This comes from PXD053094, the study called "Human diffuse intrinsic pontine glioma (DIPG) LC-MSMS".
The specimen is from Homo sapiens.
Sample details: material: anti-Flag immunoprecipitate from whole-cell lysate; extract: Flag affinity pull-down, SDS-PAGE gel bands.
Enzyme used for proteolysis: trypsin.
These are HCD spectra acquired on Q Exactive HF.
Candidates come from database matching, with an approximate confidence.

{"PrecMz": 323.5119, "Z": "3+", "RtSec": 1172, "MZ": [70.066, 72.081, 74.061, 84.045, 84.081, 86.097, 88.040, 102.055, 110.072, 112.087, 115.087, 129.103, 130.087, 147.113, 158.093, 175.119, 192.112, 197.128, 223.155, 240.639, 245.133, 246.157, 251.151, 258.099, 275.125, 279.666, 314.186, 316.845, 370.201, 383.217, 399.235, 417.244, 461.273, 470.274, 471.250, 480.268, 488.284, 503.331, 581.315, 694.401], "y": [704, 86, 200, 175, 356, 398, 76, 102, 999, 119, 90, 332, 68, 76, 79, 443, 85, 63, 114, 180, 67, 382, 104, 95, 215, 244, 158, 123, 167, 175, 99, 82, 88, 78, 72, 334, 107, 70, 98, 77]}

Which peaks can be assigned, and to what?
175.119,y1
246.157,y2
383.217,y3
192.112,y3²⁺
480.268,y4
240.639,y4²⁺
581.315,y5
694.401,y6
275.125,b2
245.133,b4²⁺
158.093,y1-NH3
370.201,b3-H2O
471.250,b4-H2O
223.155,HL-CO internal
251.151,HL internal
70.066,P immonium
74.061,T immonium
86.097,L/I immonium
110.072,H immonium
112.087,R-NH3 immonium

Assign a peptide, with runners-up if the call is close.
1) HHLTPHAR	almost certain

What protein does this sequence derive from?
Pogo transposable element with ZNF domain (POGZ, Q7Z3K3), residues 1079 to 1086.